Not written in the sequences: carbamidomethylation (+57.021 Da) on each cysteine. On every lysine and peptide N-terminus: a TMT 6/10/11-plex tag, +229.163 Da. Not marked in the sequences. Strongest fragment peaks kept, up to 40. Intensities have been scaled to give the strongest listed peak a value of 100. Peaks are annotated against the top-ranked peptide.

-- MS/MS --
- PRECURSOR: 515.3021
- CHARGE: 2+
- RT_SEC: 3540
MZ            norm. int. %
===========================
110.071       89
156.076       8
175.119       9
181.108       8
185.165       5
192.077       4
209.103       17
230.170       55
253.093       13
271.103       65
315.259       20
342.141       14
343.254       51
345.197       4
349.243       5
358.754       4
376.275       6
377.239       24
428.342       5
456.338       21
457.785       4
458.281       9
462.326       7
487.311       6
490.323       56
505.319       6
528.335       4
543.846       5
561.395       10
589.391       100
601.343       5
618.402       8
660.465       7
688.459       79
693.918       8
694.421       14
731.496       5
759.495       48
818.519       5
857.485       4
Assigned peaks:
- y2, 271.103
- y3, 342.141
- b1, 377.239
- b2, 490.323
- b3, 589.391
- b4, 688.459
- b5, 759.495
- y2-H2O, 253.093
- a1, 349.243
- a2, 462.326
- a3, 561.395
- a4, 660.465
- AH-CO internal, 181.108
- AH internal, 209.103
- immonium H, 110.071
- cleaved tag, 230.170
Candidates:
- FLVVAHD: probable, 95%
Mods: only the fixed ones
Elemental formula: C46[13C]4H77N10[15N]O12
Precursor error: +3.8 ppm
Protein's organism: Mus musculus
Residues the ladder does not order: H6-D7

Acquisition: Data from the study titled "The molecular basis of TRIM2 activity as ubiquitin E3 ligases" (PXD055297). Species listed for the study: Homo sapiens and Mus musculus. Sample details: method: TMT isobaric labelling, high pH reversed-phase fractionation, nanoLC-MS/MS DDA; fraction: fraction 3. Proteins were digested with trypsin. Fragmentation type: HCD.